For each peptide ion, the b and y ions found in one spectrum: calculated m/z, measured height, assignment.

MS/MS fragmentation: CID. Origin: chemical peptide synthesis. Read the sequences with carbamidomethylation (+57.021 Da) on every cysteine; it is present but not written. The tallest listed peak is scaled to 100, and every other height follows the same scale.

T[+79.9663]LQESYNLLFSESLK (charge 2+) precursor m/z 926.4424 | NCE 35
295.105 = 2 (b2)
347.229 = 12 (y3)
412.232 = 2 (y7^2)
423.164 = 18 (b3)
468.774 = 4 (y8^2)
476.271 = 23 (y4)
525.795 = 6 (y9^2)
552.207 = 9 (b4)
563.304 = 68 (y5)
607.327 = 2 (y10^2)
639.239 = 6 (b5)
650.843 = 17 (y11^2)
710.372 = 100 (y6)
715.364 = 9 (y12^2)
779.393 = 67 (y13^2)
823.456 = 96 (y7)
835.935 = 30 (y14^2)
936.540 = 24 (y8)
1029.429 = 16 (b8)
1050.583 = 37 (y9)
1142.513 = 11 (b9)
1213.646 = 33 (y10)
1289.581 = 6 (b10)
1300.678 = 45 (y11)
1376.613 = 2 (b11)
1429.721 = 44 (y12)
1505.656 = 4 (b12)
1557.780 = 6 (y13)
1592.688 = 6 (b13)
1705.772 = 3 (b14)

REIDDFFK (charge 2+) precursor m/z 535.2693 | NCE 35
294.181 = 16 (y2)
315.148 = 1 (b5^2)
399.235 = 2 (b3)
441.250 = 81 (y3)
457.219 = 3 (y7^2)
514.262 = 60 (b4)
556.277 = 43 (y4)
629.289 = 100 (b5)
671.304 = 2 (y5)
776.357 = 48 (b6)
784.388 = 2 (y6)
913.430 = 3 (y7)
923.426 = 53 (b7)

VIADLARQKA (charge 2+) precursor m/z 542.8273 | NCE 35
213.160 = 19 (b2)
218.150 = 4 (y2)
284.197 = 7 (b3)
343.719 = 9 (y6^2)
370.227 = 2 (b7^2)
399.224 = 17 (b4)
401.233 = 11 (y7^2)
434.256 = 4 (b8^2)
436.751 = 61 (y8^2)
493.293 = 30 (y9^2)
498.303 = 74 (b9^2)
502.310 = 17 (y4)
512.308 = 100 (b5)
573.347 = 20 (y5)
583.345 = 6 (b6)
686.431 = 28 (y6)
739.446 = 11 (b7)
801.458 = 15 (y7)
867.505 = 19 (b8)
872.495 = 56 (y8)

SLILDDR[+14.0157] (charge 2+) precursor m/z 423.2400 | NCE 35
189.135 = 5 (y1)
201.123 = 47 (b2)
304.162 = 19 (y2)
314.207 = 47 (b3)
323.182 = 29 (y5^2)
419.188 = 4 (y3)
532.273 = 73 (y4)
542.318 = 3 (b5)
645.357 = 100 (y5)

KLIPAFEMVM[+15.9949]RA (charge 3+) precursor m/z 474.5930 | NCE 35
197.099 = 4 (y3^2)
242.186 = 2 (b2)
246.156 = 33 (y2)
262.184 = 2 (b5^2)
312.154 = 49 (y5^2)
335.718 = 12 (b6^2)
355.270 = 75 (b3)
376.675 = 22 (y6^2)
393.191 = 85 (y3)
400.239 = 32 (b7^2)
450.209 = 19 (y7^2)
452.323 = 11 (b4)
465.760 = 54 (b8^2)
492.260 = 100 (y4)
515.294 = 73 (b9^2)
523.360 = 37 (b5)
534.254 = 38 (y9^2)
588.811 = 14 (b10^2)
590.796 = 4 (y10^2)
623.300 = 69 (y5)
647.338 = 4 (y11^2)
666.862 = 38 (b11^2)
670.429 = 30 (b6)
752.343 = 14 (y6)
799.471 = 54 (b7)
930.512 = 15 (b8)

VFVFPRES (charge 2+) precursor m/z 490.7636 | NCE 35
247.144 = 70 (b2)
346.213 = 36 (b3)
367.695 = 7 (y6^2)
391.194 = 2 (y3)
438.242 = 4 (b7^2)
441.229 = 6 (y7^2)
635.315 = 74 (y5)
734.383 = 100 (y6)
881.452 = 2 (y7)

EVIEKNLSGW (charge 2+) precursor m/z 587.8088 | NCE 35
205.097 = 42 (y1)
229.118 = 20 (b2)
262.119 = 66 (y2)
342.202 = 8 (b3)
349.151 = 48 (y3)
417.211 = 1 (y7^2)
457.253 = 2 (b8^2)
462.235 = 8 (y4)
471.245 = 13 (b4)
473.753 = 100 (y8^2)
485.764 = 7 (b9^2)
523.287 = 5 (y9^2)
576.278 = 23 (y5)
599.340 = 3 (b5)
704.373 = 77 (y6)
713.383 = 3 (b6)
826.467 = 23 (b7)
833.415 = 88 (y7)
913.499 = 24 (b8)
946.499 = 63 (y8)
970.520 = 19 (b9)

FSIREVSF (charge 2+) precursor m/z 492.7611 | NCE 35
166.086 = 57 (y1)
235.108 = 20 (b2)
253.118 = 85 (y2)
348.192 = 2 (b3)
352.187 = 7 (y3)
366.706 = 3 (b6^2)
375.711 = 4 (y6^2)
410.222 = 22 (b7^2)
419.227 = 10 (y7^2)
481.229 = 4 (y4)
504.293 = 5 (b4)
633.336 = 6 (b5)
637.330 = 15 (y5)
732.404 = 100 (b6)
750.414 = 25 (y6)
819.436 = 67 (b7)
837.446 = 10 (y7)

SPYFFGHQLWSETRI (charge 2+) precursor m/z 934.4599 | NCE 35
348.155 = 6 (b3)
389.251 = 16 (y3)
452.748 = 2 (y7^2)
482.719 = 6 (b8^2)
495.224 = 4 (b4)
518.293 = 12 (y4)
539.261 = 2 (b9^2)
585.307 = 16 (y9^2)
605.325 = 53 (y5)
613.817 = 4 (y10^2)
642.292 = 4 (b5)
675.817 = 14 (b11^2)
687.352 = 6 (y11^2)
699.314 = 8 (b6)
740.338 = 14 (b12^2)
760.886 = 59 (y12^2)
791.405 = 29 (y6)
836.373 = 27 (b7)
842.418 = 35 (y13^2)
868.913 = 37 (b14^2)
890.944 = 59 (y14^2)
904.489 = 100 (y7)
964.431 = 12 (b8)
1032.547 = 47 (y8)
1077.515 = 27 (b9)
1169.606 = 18 (y9)
1226.628 = 90 (y10)
1263.595 = 41 (b10)
1350.627 = 4 (b11)
1373.696 = 29 (y11)
1479.669 = 10 (b12)
1520.765 = 20 (y12)
1683.828 = 4 (y13)